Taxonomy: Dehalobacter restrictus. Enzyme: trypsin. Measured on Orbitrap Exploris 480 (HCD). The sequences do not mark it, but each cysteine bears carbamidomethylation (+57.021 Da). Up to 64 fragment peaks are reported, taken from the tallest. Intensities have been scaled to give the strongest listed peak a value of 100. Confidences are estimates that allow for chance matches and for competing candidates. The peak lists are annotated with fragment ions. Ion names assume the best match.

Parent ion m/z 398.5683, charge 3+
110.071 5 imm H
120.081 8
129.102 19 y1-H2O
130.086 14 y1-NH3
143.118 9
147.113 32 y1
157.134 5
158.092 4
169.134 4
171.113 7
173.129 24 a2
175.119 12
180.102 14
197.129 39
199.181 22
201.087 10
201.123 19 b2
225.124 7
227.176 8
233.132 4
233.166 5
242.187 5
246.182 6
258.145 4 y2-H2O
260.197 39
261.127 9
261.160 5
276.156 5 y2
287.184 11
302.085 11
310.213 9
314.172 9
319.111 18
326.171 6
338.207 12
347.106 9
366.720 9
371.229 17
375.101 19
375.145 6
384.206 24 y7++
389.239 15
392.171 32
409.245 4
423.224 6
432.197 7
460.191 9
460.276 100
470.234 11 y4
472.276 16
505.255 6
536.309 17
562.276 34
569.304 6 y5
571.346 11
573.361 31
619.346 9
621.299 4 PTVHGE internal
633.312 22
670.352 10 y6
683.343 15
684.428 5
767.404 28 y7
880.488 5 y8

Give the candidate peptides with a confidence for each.
* LSILPTVHGEK (0.99)